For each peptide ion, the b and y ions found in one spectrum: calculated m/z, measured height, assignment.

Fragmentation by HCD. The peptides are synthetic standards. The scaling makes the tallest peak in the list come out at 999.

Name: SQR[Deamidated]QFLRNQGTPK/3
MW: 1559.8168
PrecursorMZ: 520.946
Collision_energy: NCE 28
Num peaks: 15
147.113 30 y1
216.098 519 b2
244.166 300 y2
345.213 10 y3
373.183 30 b3
400.722 130 y7++
402.235 30 y4
457.264 160 y8++
530.293 20 y5
530.799 410 y9++
594.828 999 y10++
644.336 40 y6
673.370 969 y11++
737.400 40 y12++
1060.590 20 y9

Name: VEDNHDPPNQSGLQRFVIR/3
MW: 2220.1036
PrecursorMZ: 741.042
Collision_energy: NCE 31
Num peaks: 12
175.119 30 y1
229.118 20 b2
344.145 10 b3
595.247 30 b5
707.899 30 y12++
710.274 170 b6
756.426 999 y13++
813.939 60 y14++
882.469 20 y15++
967.461 10 b17++
997.004 10 y17++
1024.003 10 b18++

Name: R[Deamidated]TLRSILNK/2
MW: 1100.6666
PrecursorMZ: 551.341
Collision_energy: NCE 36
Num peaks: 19
147.113 769 y1
259.140 40 b2
261.156 999 y2
308.182 40 b5++
364.724 40 b6++
372.224 10 b3
374.240 230 y3
422.274 10 y7++
472.798 230 y8++
487.324 10 y4
528.325 60 b4
574.356 60 y5
615.357 220 b5
728.441 509 b6
730.457 60 y6
841.525 739 b7
843.541 170 y7
944.589 280 y8
955.568 360 b8

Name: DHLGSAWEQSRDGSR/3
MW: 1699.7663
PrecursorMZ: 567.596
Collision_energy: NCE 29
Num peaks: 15
175.119 10 y1
253.093 450 b2
319.172 70 y3
366.177 160 b3
403.199 30 y7++
423.199 10 b4
467.720 10 y8++
556.244 40 b10++
560.760 30 y9++
596.279 50 y10++
634.294 10 b11++
639.795 80 y11++
668.305 999 y12++
691.808 30 b12++
724.847 909 y13++

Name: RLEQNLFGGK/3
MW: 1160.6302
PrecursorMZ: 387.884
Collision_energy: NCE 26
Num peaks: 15
147.113 160 y1
204.134 210 y2
204.616 20 y4++
261.156 779 y3
264.150 20 b4++
270.192 320 b2
321.172 40 b5++
377.714 20 b6++
399.235 410 b3
408.224 999 y4
521.308 150 y5
527.294 400 b4
635.351 80 y6
641.337 799 b5
754.421 60 b6

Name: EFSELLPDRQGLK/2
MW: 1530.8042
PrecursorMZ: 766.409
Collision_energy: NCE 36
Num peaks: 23
147.113 60 y1
260.197 20 y2
277.118 120 b2
317.218 20 y3
364.150 90 b3
407.233 70 y7++
445.277 20 y4
463.775 30 y8++
493.193 100 b4
520.317 20 y9++
584.838 10 y10++
601.378 190 y5
606.277 50 b5
628.354 40 y11++
701.888 20 y12++
716.405 40 y6
813.458 999 y7
926.542 290 y8
1039.626 170 y9
1168.668 60 y10
1255.700 140 y11
1272.622 20 b11
1385.706 10 b12

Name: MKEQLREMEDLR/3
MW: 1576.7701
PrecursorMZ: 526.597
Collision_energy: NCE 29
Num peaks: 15
175.119 30 y1
260.143 60 b2
288.203 480 y2
389.185 30 b3
403.230 20 y3
474.732 20 y7++
523.760 10 b8++
531.274 30 y8++
532.273 10 y4
595.303 140 y9++
645.794 290 b10++
659.825 999 y10++
663.313 10 y5
723.872 470 y11++
792.356 10 y6

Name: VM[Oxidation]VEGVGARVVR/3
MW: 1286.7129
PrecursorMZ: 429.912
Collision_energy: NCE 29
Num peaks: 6
175.119 50 y1
247.111 120 b2
407.256 190 y8++
471.778 290 y9++
521.312 999 y10++
594.830 290 y11++

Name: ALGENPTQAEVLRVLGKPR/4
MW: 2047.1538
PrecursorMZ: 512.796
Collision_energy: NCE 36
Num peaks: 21
153.101 20 y4+++
175.119 60 y1
185.128 230 b2
242.150 40 b3
272.172 60 y2
371.193 30 b4
413.275 30 y7++
457.288 100 y4
469.817 100 y8++
485.235 60 b5
519.351 270 y9++
521.982 220 y14+++
570.372 50 y5
582.288 10 b6
583.872 340 y10++
619.391 879 y11++
669.441 50 y6
683.420 999 y12++
733.944 450 y13++
782.470 789 y14++
839.492 180 y15++

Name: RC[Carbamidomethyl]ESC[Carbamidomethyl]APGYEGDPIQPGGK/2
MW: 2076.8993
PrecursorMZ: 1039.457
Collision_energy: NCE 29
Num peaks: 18
204.134 50 y2
261.156 50 y3
358.208 999 y4
446.182 20 b3
486.267 70 y5
693.244 50 b5
696.404 400 y7
764.281 200 b6
861.334 20 b7
868.452 30 y9
918.356 20 b8
997.495 20 y10
1081.419 30 b9
1210.462 70 b10
1314.632 60 y13
1382.510 559 b12
1592.647 80 b14
1720.705 210 b15

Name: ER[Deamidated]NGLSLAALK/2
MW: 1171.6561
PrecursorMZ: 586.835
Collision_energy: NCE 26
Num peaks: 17
147.113 170 y1
260.197 160 y2
287.135 110 b2
331.234 190 y3
401.178 40 b3
402.271 250 y4
421.722 10 b8++
443.771 60 y9++
458.199 10 b4
515.355 200 y5
522.314 30 y10++
571.283 10 b5
602.387 999 y6
715.471 170 y7
772.493 350 y8
886.536 759 y9
913.474 10 b9